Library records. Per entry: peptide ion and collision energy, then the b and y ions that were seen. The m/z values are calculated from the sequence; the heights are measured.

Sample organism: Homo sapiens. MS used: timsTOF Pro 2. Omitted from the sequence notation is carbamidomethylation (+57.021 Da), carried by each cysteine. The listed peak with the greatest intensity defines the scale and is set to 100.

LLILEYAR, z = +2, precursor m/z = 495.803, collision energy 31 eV
246.156	43	y2
409.219	34	y3
453.344	74	b4
538.262	54	y4
651.346	100	y5
764.430	60	y6
877.514	31	y7

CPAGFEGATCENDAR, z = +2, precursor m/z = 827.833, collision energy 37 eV
329.128	18	b3
533.218	66	b5
604.269	36	y5
662.260	100	b6
719.282	33	b7
764.299	12	y6
865.347	39	y7
936.384	30	y8
993.405	46	y9
1122.448	47	y10
1269.516	9	y11
1326.538	9	y12

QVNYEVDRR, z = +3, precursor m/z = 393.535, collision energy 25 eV
331.220	37	y2
337.683	100	y5^2
419.214	86	y6^2
476.236	45	y7^2
525.770	50	y8^2
545.315	29	y4
674.358	39	y5
733.352	35	b6
837.421	20	y6
951.464	17	y7

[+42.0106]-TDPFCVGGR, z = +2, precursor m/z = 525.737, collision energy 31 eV
388.230	72	y4
548.261	83	y5
695.329	100	y6
792.382	60	y7
907.409	35	y8